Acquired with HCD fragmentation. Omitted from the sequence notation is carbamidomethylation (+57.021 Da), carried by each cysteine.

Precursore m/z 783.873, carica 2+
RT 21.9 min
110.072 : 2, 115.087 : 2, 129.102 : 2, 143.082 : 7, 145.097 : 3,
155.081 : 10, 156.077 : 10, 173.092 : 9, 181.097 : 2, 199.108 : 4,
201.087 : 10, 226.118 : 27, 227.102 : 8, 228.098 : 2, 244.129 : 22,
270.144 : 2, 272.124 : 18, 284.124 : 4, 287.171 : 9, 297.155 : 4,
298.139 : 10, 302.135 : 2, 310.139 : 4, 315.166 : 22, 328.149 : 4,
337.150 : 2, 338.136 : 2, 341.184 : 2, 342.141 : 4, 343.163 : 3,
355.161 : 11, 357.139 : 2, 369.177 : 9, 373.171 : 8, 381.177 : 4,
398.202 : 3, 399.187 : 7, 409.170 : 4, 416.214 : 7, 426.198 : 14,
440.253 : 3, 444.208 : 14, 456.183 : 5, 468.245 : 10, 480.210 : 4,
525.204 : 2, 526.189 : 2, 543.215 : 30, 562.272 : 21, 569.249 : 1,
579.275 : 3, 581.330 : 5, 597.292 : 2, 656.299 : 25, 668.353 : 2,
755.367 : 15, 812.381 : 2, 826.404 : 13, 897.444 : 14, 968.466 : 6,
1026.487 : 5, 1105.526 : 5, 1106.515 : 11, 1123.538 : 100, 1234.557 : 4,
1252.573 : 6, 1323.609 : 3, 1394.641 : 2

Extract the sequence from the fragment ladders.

A precursor at m/z 783.873 with charge 2+ means a neutral mass of 1565.731 Da.

y series from the C-terminal end, starting value H2O + H+ (19.018):
y1 156.077: +137.059 = H
y? 342.141: +186.064 = maybe W, or A + D, or E + G; order not shown
y? 456.183: +114.042 = N
y? 543.215: +87.032 = S
y? 656.299: +113.084 = L/I
y? 755.367: +99.068 = V
y? 826.404: +71.037 = A
y? 897.444: +71.040 = A
y? 1026.487: +129.043 = E
y? 1123.538: +97.051 = P
y? 1252.573: +129.035 = E
y? 1323.609: +71.036 = A
y? 1394.641: +71.032 = A
The whole peptide (MH+) lies 172.10 above the last y ion, matching maybe A + T; order not shown

b series, N-terminal end first, starting from the mass of a proton (1.007):
b2 173.092: +172.085 = maybe A + T; order not shown
b3 244.129: +71.037 = A
b4 315.166: +71.037 = A
b5 444.208: +129.042 = E
b? 812.381: +368.173 = a stretch of undetermined residues

The steps fix <gap 172.085>AAEPEAAVLSN<gap 186.064>H, where a mass stands for residues that they leave open. I and L are not distinguished.

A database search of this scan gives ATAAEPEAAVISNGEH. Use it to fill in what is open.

- AT: calculated 172.085, observed 172.085
- GE: calculated 186.064, observed 186.064
Total: 1565.732 Da calculated, 1565.731 Da from the precursor.

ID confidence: 99%
Marked peaks:
y1	156.077
y3	342.141
y4	456.183
y5	543.215
y6	656.299
y7	755.367
y8	826.404
y9	897.444
y10	1026.487
y11	1123.538
y11²⁺	562.272
y12	1252.573
y13	1323.609
y14	1394.641
b2	173.092
b3	244.129
b4	315.166
b5	444.208
b9	812.381
y5-H2O	525.204
y5-NH3	526.189
y11-H2O	1105.526
y11-NH3	1106.515
b2-H2O	155.081
b3-H2O	226.118
b4-H2O	297.155
b5-H2O	426.198
a2	145.097
a4	287.171
a5	416.214
int(AA-CO)	115.087
int(AA)	143.082
int(EP-CO)	199.108
int(AE)	201.087
int(EP)	227.102
int(AAE)	272.124
int(AEP)	298.139
int(AAEP)	369.177
int(TAAE)	373.171
int(PEAAV)	468.245
int(PEAAVI)	581.330
imm H	110.072